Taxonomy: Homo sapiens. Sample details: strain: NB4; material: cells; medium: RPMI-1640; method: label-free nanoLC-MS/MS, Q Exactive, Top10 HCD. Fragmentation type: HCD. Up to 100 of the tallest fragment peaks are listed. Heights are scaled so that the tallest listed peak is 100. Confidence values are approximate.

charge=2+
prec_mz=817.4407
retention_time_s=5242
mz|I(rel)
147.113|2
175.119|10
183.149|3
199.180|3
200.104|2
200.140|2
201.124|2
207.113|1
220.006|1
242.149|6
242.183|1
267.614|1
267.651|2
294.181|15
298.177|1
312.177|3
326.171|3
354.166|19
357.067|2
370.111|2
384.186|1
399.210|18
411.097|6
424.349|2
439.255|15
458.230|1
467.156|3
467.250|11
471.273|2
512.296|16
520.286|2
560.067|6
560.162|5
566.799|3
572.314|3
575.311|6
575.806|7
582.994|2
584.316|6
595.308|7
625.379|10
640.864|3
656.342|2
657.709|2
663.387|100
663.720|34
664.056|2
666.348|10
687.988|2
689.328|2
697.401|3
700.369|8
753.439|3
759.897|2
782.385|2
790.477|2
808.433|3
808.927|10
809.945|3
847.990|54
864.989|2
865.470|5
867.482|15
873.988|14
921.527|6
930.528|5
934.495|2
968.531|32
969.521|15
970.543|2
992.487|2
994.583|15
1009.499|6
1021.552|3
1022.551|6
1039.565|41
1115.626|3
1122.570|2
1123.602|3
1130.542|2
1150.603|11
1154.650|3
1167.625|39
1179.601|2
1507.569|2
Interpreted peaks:
| m/z | ion |
|---|---|
| 175.119 | y1 |
| 200.104 | internal QA |
| 201.124 | internal LS |
| 242.149 | internal IQ |
| 312.177 | y2 |
| 326.171 | a3 |
| 354.166 | b3 |
| 399.210 | y3 |
| 439.255 | a4 |
| 467.250 | b4 |
| 512.296 | y4 |
| 520.286 | y9++ |
| 575.311 | y10-H2O++ |
| 575.806 | y10-NH3++ |
| 584.316 | y10++ |
| 595.308 | b5 |
| 625.379 | y5 |
| 640.864 | y11++ |
| 666.348 | b6 |
| 697.401 | y12++ |
| 753.439 | y6 |
| 808.433 | prec-H2O++ |
| 808.927 | prec-NH3++ |
| 867.482 | y7 |
| 968.531 | y8 |
| 1009.499 | b9 |
| 1021.552 | y9-H2O |
| 1022.551 | y9-NH3 |
| 1039.565 | y9 |
| 1122.570 | b10 |
| 1150.603 | y10-NH3 |
| 1167.625 | y10 |
Candidates:
1) (-17.03)-QELIQATNQILSHR, 0.90
Precursor mass error: +5.2 ppm; Matched intensity: 47%; Organism: Homo sapiens; Stretches of unproven order: Q1-E2